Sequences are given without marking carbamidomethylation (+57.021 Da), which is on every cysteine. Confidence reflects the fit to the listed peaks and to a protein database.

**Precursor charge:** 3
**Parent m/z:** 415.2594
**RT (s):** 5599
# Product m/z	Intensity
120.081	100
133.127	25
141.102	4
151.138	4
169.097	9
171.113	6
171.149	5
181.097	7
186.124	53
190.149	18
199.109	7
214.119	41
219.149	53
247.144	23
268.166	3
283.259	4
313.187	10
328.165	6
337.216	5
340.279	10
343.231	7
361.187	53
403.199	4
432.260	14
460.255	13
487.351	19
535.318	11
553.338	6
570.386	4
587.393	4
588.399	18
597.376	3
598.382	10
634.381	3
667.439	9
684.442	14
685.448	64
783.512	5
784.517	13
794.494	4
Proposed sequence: FVNVVPTFGK(+4)K(+4), very high, 99%
Chemical formula: C60H86[2H]8N14O14
Monoisotopic mass: 1242.7576 Da
Precursor mass error: -1.0 ppm
Share of listed intensity explained: 89%
Cleavages seen: 9 of 10
From protein: Ubiquitin-like FUBI-ribosomal protein eS30 fusion protein (FAU, P62861)
Taxon: Homo sapiens
Neutral mass: 1242.756 Da
Peak labels: F immonium (120.08); y(1)-H2O (133.13); y(1) (151.14); int(PT-CO) (171.11); int(PT-H2O) (181.10); int(VN-CO) (186.12); int(GK(+4)) (190.15); int(PT) (199.11); int(VN) (214.12); a(2) (219.15); b(2) (247.14); y(2) (283.26); int(VNV) (313.19); int(FGK(+4)) (337.22); y(3) (340.28); y(6) 2+ (343.23); b(3) (361.19); int(PTFG) (403.20); a(4) (432.26); b(4) (460.26); y(4) (487.35); int(PTFGK(+4)) (535.32); y(5)-H2O (570.39); y(5) (588.40); y(6)-H2O (667.44); y(6) (685.45); y(7) (784.52)

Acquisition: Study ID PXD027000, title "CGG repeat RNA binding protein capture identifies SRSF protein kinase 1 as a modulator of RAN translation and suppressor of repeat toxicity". Organism(s): Homo sapiens. Triplex SILAC HEK293T, PP7-tagged RNA baits captured with PCP-3xFLAG on M2 FLAG beads; on-bead DTT reduction and trypsin digestion; 50 cm PepMap C18 nano-LC, 180 min gradient; Orbitrap Fusion. Sample details: strain: HEK293T; material: cells; extract: FLAG pull-down of PP7-tagged RNA. Proteolytic enzyme: trypsin. Acquired on Orbitrap Fusion with HCD.